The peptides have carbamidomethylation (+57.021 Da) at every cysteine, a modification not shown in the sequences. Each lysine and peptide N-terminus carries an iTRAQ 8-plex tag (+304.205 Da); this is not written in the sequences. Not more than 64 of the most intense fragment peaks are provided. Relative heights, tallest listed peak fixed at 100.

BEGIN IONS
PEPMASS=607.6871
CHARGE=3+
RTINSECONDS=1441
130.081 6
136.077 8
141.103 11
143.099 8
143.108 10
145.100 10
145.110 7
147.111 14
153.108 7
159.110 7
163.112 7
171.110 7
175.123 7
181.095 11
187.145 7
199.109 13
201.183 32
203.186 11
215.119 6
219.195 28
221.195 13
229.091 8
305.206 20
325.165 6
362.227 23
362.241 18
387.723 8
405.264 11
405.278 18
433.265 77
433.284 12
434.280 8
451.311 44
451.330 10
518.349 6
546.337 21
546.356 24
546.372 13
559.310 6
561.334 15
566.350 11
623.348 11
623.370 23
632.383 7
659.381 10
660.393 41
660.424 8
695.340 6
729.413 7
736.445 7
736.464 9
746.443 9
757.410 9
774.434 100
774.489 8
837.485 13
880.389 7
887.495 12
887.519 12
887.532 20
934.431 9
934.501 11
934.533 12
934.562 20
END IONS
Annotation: [(451.311, "y(1) +K"), (566.350, "y(2) +D"), (623.370, "y(3) +G"), (736.445, "y(4) +L"), (837.485, "y(5) +T"), (934.562, "y(6) +P"), (362.241, "b(1) +G"), (433.265, "b(2) +A"), (546.356, "b(3) +I"), (660.393, "b(4) +N"), (774.434, "b(5) +N"), (887.519, "b(6) +L"), (757.410, "b(5)-17"), (405.278, "a(2)"), (518.349, "a(3)"), (746.443, "a(5)"), (171.110, "int. LG"), (229.091, "int. NN")]
Proposed sequence: GAINNLPTLGDK
Assignment confidence: firm
Competing matches: nothing close
Formula: C66[13C]14H137N21[15N]2O24
Theoretical neutral mass: 1820.0617 Da
Error: -12.2 ppm
Intensity explained: 47%
Cleavages seen: 11 of 11
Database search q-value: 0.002
Precursor neutral mass: 1820.039 Da
Stretches of unproven order: none

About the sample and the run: Species of origin: Arachis hypogaea. Sample conditions: run type: fraction series; material: shell; extract: high-pH reversed-phase peptide fraction; itraq channels: mixed treatment conditions. Cleaved with trypsin. The instrument in this experiment was TripleTOF 5600.